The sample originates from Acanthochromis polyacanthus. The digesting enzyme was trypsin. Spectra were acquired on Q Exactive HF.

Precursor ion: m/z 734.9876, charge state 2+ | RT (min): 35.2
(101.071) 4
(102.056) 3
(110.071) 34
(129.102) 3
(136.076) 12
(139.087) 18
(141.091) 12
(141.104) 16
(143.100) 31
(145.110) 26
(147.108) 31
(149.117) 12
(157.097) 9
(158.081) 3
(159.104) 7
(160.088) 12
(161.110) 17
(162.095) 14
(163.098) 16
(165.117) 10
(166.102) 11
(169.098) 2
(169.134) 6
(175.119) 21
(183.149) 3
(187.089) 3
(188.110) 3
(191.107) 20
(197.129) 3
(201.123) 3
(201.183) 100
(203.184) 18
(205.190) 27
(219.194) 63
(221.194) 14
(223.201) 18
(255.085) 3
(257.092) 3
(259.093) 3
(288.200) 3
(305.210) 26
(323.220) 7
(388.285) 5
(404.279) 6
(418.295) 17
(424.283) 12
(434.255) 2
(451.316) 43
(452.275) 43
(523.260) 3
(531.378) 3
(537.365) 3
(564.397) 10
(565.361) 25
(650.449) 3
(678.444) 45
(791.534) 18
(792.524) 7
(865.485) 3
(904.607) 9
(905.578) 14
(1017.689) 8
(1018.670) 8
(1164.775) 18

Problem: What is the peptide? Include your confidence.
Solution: (itraq8)-FLLINLK(itraq8) (confidence 98%)

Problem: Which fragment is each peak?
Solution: tag ion (305.210) | a1 (424.283) | y1 (451.316) | b1 (452.275) | a2 (537.365) | y2 (564.397) | b2 (565.361) | a3 (650.449) | b3 (678.444) | b4 (791.534) | y5 (904.607) | b5 (905.578) | y6 (1017.689)

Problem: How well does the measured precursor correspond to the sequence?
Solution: A theoretical m/z of 734.9892 puts the error at -2.2 ppm.

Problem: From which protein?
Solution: Solute carrier family 2 member 3a (A0A3Q1GUN2), residues 151 to 157.